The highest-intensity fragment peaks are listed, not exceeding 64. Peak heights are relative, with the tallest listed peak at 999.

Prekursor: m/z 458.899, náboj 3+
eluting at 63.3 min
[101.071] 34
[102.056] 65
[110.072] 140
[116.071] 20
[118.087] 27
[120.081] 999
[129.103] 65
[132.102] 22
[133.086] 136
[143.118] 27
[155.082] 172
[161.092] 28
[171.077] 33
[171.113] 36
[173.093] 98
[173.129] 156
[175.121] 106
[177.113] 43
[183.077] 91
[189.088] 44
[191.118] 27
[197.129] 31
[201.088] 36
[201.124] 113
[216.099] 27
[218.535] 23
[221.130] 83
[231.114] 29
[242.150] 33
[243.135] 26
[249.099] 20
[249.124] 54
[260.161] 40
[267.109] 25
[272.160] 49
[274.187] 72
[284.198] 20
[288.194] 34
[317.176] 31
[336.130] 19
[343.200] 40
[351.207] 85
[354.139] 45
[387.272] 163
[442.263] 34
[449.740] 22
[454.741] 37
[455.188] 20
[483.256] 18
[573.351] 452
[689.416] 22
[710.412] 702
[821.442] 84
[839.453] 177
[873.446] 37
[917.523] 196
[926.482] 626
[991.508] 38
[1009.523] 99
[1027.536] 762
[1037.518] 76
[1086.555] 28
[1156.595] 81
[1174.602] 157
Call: EAFTSEHWLVR
Assignment confidence: 99%
Molecular formula: C63H91N17O18; Monoisotopic mass: 1373.6728 Da; From protein: Dolichyl-diphosphooligosaccharide--protein glycosyltransferase subunit STT3B (STT3B, Q8TCJ2); Protein positions: 758-768; Order taken from the database: E1-A2
Fragment ions:
[101.071] 34 <?>
[102.056] 65 <a(1)>
[110.072] 140 <Imm-H>
[116.071] 20 <?>
[118.087] 27 <?>
[120.081] 999 <Imm-F>
[129.103] 65 <?>
[132.102] 22 <?>
[133.086] 136 <?>
[143.118] 27 <?>
[155.082] 172 <?>
[161.092] 28 <int. TS-CO>
[171.077] 33 <int. TS-H2O>
[171.113] 36 <?>
[173.093] 98 <a(2)>
[173.129] 156 <?>
[175.121] 106 <y(1)>
[177.113] 43 <?>
[183.077] 91 <b(2)-H2O>
[189.088] 44 <int. TS>
[191.118] 27 <?>
[197.129] 31 <?>
[201.088] 36 <b(2)>
[201.124] 113 <?>
[216.099] 27 <?>
[218.535] 23 <?>
[221.130] 83 <int. FT-CO>
[231.114] 29 <int. FT-H2O>
[242.150] 33 <?>
[243.135] 26 <?>
[249.099] 20 <int. EH-H2O>
[249.124] 54 <int. FT>
[260.161] 40 <?>
[267.109] 25 <int. EH>
[272.160] 49 <?>
[274.187] 72 <y(2)>
[284.198] 20 <?>
[288.194] 34 <?>
[317.176] 31 <?>
[336.130] 19 <int. SEH-H2O>
[343.200] 40 <?>
[351.207] 85 <?>
[354.139] 45 <int. SEH>
[387.272] 163 <y(3)>
[442.263] 34 <?>
[449.740] 22 <?>
[454.741] 37 <y(7)-H2O++>
[455.188] 20 <int. TSEH>
[483.256] 18 <?>
[573.351] 452 <y(4)>
[689.416] 22 <?>
[710.412] 702 <y(5)>
[821.442] 84 <y(6)-H2O>
[839.453] 177 <y(6)>
[873.446] 37 <?>
[917.523] 196 <?>
[926.482] 626 <y(7)>
[991.508] 38 <?>
[1009.523] 99 <y(8)-H2O>
[1027.536] 762 <y(8)>
[1037.518] 76 <?>
[1086.555] 28 <?>
[1156.595] 81 <y(9)-H2O>
[1174.602] 157 <y(9)>

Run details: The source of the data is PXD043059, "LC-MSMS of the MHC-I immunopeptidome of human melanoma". The sample material stems from Homo sapiens. Prep note: protease digestion skipped. Instrument of acquisition: orbitrap.